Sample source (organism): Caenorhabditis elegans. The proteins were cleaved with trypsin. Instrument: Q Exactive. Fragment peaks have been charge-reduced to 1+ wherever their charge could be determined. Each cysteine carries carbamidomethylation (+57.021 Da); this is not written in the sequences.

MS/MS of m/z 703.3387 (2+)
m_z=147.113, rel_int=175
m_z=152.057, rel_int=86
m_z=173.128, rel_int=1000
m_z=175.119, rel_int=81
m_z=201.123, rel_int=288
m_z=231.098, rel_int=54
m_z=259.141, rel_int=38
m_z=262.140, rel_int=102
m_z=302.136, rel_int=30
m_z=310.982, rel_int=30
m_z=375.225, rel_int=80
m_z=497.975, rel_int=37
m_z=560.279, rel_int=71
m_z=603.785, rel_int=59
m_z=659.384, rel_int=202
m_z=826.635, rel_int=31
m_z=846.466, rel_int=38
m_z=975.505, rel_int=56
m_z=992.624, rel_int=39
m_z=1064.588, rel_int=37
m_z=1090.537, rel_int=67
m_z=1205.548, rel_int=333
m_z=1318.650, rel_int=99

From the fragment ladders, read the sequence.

The 2+ precursor at m/z 703.3387 corresponds to a neutral mass of 1404.663 Da.

The y-ion series, read from the C-terminus, with a start of 19.018 (water plus a proton):
y1 147.113: +128.095 = K
y2 262.140: +115.027 = D
y3 375.225: +113.085 = L/I
y(n) 846.466: +471.241 = a gap, not read here
y(n) 975.505: +129.039 = E
y(n) 1090.537: +115.032 = D
y(n) 1205.548: +115.011 = D
y(n) 1318.650: +113.102 = L/I
What is left from the last y ion to MH+: 87.02 = S

So far the sequence reads SLDDE<471.241>LDK, with masses in place of the unread parts. I and L are not distinguished.

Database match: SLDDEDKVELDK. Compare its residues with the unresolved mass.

- DKVE: calculated 471.233, observed 471.241
Peptide mass: 1404.662 Da (calculated).

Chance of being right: 99%
Ions assigned:
* 147.11 = y1
* 173.13 = a2
* 201.12 = b2
* 262.14 = y2
* 375.23 = y3
* 846.47 = y7
* 975.51 = y8
* 1090.54 = y9
* 1205.55 = y10
* 1318.65 = y11